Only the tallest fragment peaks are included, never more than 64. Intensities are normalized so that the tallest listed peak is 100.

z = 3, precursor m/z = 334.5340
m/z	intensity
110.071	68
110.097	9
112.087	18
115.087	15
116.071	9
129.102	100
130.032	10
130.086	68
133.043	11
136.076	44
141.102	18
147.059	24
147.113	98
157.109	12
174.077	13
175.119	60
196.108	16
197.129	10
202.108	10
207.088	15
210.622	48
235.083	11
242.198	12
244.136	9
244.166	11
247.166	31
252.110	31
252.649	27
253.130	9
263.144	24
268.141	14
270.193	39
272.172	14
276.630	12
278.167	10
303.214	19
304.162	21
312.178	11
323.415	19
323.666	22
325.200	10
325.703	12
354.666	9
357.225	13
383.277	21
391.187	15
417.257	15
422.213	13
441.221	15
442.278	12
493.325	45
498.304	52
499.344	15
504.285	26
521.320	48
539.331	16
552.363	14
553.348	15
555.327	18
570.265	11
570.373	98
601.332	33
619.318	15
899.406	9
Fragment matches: y1+ +R 175.119; y2+ +K 303.214; y3+ +N 417.257; y4+ +S 504.285; y4++ 252.649; y5+ +D 619.318; b2+ +RI 270.193; b3+ +L 383.277; b4+ +D 498.304; y1-H2O+ 157.109; y4-NH3++ 244.136; a2+ 242.198; imm(R-NH3) 112.087
Sequence: RILDSNKR
Chance of being right: 99%
Lower-ranked matches: none in contention
Formula: C41H76N16O13; Intensity explained: 21%; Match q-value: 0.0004

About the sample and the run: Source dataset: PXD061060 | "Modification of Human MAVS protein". Sampled organism(s): Homo sapiens. Sample details: strain: HEK293; material: immunoprecipitated MAVS protein gel band; genotype: MAVS overexpression (plasmid transfection); time: 24 h after transfection; extract: MAVS immunoprecipitation, in-gel trypsin digest. Enzyme used for proteolysis: trypsin. Fragmentation by HCD; spectra measured on Orbitrap Exploris 480.